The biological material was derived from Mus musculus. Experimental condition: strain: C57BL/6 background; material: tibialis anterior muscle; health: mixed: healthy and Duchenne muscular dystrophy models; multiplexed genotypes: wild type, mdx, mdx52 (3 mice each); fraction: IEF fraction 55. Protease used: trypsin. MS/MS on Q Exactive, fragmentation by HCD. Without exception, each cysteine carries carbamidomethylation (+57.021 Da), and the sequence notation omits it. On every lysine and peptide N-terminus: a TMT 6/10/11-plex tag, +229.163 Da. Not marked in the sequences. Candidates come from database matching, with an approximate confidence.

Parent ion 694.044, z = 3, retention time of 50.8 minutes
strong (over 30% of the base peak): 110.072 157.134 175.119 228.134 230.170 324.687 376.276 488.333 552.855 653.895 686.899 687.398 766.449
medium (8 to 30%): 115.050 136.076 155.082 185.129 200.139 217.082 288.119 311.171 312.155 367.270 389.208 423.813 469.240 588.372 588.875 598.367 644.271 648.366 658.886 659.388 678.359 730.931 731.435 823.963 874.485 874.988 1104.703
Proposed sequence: ECEQEAEEKLK (confidence 98%)
Modifications: only the fixed ones
Elemental formula: C80[13C]12H153N18[15N]3O30S
Calculated mass: 2079.1127 Da
Explained intensity: 28%
Protein match: Golgin subfamily A member 4 (Golga4, Q91VW5)
Ions assigned: [(376.276, "y(1)"), (423.813, "y(3)^2+"), (488.333, "y(4)^2+"), (1104.703, "y(5)"), (552.855, "y(5)^2+"), (588.372, "y(6)^2+"), (230.170, "whole tag"), (588.875, "y(6)^2+ iso1")]